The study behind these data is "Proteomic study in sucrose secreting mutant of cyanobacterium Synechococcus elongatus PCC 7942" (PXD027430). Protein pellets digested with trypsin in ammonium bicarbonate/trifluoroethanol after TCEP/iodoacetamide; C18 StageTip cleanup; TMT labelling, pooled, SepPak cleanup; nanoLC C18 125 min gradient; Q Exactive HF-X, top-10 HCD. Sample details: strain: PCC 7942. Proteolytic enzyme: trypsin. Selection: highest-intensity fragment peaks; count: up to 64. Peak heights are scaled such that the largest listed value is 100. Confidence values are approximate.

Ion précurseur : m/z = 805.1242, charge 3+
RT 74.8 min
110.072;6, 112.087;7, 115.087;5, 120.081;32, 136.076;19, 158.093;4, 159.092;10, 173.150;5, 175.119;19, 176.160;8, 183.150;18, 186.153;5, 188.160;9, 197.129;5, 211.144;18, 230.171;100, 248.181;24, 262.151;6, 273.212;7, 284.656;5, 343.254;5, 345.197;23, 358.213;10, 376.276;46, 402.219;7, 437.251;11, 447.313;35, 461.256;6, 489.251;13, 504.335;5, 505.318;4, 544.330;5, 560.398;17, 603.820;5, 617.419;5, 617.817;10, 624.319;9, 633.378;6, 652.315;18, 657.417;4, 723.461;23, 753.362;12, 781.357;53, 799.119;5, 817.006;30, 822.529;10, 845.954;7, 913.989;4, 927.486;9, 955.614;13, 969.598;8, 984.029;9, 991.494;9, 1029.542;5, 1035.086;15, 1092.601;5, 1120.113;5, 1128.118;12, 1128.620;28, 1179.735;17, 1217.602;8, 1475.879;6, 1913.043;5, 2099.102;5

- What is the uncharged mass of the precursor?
  Neutral mass: 2412.351 Da; formula: (m/z − 1.00728) × 3.

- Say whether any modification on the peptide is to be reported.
  Yes. Modification list: a TMT 6/10/11-plex tag on the N-terminus and a TMT 6/10/11-plex tag on K17.

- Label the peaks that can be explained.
  y1 +K[TMT6plex] 376.276, y2 +A 447.313, y3 +I 560.398, y4 +Y 723.461, y5 +V 822.529, y6 +F 969.598, y8 +PL 1179.735, y12++ 817.006, y16++ 1035.086, b1 +[TMT6plex]-D 345.197, b2 +G 402.219, b3 +S 489.251, b4 +Y 652.315, b5 +E 781.357, b7 +PL 991.494, b9++ +SR 617.817, b13++ 845.954, b14++ +Y 927.486, b15++ +I 984.029, b9-NH3 1217.602, a3 461.256, a4 624.319, a5 753.362, prec-H2O+++ 799.119, PL-CO internal 183.150, PL internal 211.144, PLF internal 358.213, imm(R-NH3) 112.087, imm(F) 120.081, imm(Y) 136.076, intact tag 230.171

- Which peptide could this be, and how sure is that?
    [TMT6plex]-DGSYEPLSRPLFVYIAK[TMT6plex], probability 0.99

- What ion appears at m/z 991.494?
  The identity of the m/z 991.494 peak is b7: the first 7 residues (DGSYEPL), charge 1+.

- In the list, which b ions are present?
  b1, b2, b3, b4, b5, b7, b9, b13, b14 and b15.

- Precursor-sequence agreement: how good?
  Against the calculated m/z of 805.1226, the error is +2.0 ppm.

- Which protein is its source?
  Phosphate-binding protein (Synpcc7942_2444, Q31KE5), residues 254 to 270.